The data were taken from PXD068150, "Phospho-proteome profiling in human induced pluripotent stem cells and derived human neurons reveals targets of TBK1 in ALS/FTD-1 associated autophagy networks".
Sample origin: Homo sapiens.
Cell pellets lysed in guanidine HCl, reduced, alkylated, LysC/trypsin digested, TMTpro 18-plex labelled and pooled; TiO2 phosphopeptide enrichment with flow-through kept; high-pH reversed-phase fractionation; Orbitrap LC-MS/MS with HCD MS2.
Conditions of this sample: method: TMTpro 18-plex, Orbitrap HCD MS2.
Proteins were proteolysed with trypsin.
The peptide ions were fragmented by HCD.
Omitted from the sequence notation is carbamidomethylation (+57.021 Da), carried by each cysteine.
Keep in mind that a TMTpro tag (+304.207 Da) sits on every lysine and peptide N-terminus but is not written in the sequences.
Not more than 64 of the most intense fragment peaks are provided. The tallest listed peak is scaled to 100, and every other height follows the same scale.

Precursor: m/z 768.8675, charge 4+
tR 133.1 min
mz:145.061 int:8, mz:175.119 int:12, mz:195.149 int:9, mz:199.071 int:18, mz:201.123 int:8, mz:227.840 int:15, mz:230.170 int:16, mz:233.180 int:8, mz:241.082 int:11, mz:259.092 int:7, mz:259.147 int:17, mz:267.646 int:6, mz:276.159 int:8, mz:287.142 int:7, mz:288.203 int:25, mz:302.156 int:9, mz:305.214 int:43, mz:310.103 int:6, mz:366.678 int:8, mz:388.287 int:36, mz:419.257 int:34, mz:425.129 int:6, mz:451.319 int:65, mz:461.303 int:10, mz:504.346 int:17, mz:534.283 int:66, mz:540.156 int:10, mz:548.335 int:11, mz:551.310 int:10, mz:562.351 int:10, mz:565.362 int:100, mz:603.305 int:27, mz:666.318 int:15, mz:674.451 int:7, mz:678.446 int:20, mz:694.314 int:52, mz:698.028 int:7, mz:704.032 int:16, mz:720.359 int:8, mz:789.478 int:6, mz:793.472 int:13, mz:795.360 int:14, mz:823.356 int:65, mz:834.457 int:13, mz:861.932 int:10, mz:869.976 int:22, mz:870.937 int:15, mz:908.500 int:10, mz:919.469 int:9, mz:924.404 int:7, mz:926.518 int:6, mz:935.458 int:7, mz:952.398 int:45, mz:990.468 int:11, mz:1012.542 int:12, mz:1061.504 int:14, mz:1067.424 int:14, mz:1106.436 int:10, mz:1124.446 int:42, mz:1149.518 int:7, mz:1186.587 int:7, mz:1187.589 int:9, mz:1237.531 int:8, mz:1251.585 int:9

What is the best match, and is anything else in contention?
NDCEENGLAKES[+79.9663]EDDLNK
Estimated confidence: fairly confident
Other possibilities: none

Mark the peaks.
y1 +K	451.319
y2 +N	565.362
y3 +L	678.446
y4 +D	793.472
y5 +D	908.500
b1 +N	419.257
b2 +D	534.283
b3 +C	694.314
b4 +E	823.356
b5 +E	952.398
y2-17	548.335
y9-98^2	834.457
y10-98^2	869.976
y11-98^2	926.518
b7-17	1106.436
b10-17^2	861.932
a3	666.318
a4	795.360
a5	924.404
internal EE-18	241.082
internal EE	259.092
internal AK	504.346
internal KE	562.351
internal GLAK	674.451
tag ion	305.214

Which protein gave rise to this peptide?
17S U2 SnRNP complex component HTATSF1 (HTATSF1, O43719), residues 510 to 527.

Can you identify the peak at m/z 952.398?
It is b5 at m/z 952.398: the first 5 residues (NDCEE), charge 1+.

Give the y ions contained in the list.
y1, y2, y3, y4 and y5.

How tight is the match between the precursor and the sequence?
Since the calculated m/z is 768.8717, the error works out to -5.4 ppm.